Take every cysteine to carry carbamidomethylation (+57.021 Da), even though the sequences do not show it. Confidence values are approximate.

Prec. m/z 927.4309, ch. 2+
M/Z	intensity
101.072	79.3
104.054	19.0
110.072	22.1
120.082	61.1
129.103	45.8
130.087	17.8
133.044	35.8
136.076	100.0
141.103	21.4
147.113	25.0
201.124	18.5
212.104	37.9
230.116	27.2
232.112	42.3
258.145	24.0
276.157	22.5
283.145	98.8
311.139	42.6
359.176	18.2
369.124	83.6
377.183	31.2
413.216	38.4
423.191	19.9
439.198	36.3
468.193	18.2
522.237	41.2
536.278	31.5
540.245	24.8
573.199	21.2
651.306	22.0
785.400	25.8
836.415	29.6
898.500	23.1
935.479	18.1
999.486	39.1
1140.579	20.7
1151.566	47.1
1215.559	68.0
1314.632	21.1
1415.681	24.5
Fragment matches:
y1: 147.113
y2: 276.157
y3: 423.191
y4: 536.278
y5: 651.306
y7: 836.415
y8: 999.486
y10: 1215.559
y11: 1314.632
y12: 1415.681
b2: 311.139
b3: 439.198
b4: 540.245
y1-H2O: 129.103
y1-NH3: 130.087
y2-H2O: 258.145
y8-CH4SO: 935.479
y10-CH4SO: 1151.566
b4-H2O: 522.237
a2: 283.145
int. TV: 201.124
int. QT-H2O: 212.104
int. QT: 230.116
int. FQT: 377.183
immonium Q: 101.072
immonium M: 104.054
immonium F: 120.082
immonium Y: 136.076
Candidate peptides:
1. YFQTVTDYGKDLM(+15.99)EK | 99%
Mods: oxidation on M13
Molecular formula: C83H124N18O28S
Monoisotopic mass: 1852.8553 Da
Mass error: -4.4 ppm
Bond coverage: 11 of 14
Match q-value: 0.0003
Source protein: Apolipoprotein A-II (APOA2, P02652)
Position in protein: 37-51
Specificity: one end was not made by the enzyme
Order not shown by the fragments: Y1-F2, T6-D7, G9-K10

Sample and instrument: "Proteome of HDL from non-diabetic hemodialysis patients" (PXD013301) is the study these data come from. Material from Homo sapiens was analysed. Experimental condition: material: HDL from plasma; clinical group: hemodialysis, non-diabetic. The peptides come from proteins digested with trypsin. Instrument of acquisition: Q Exactive.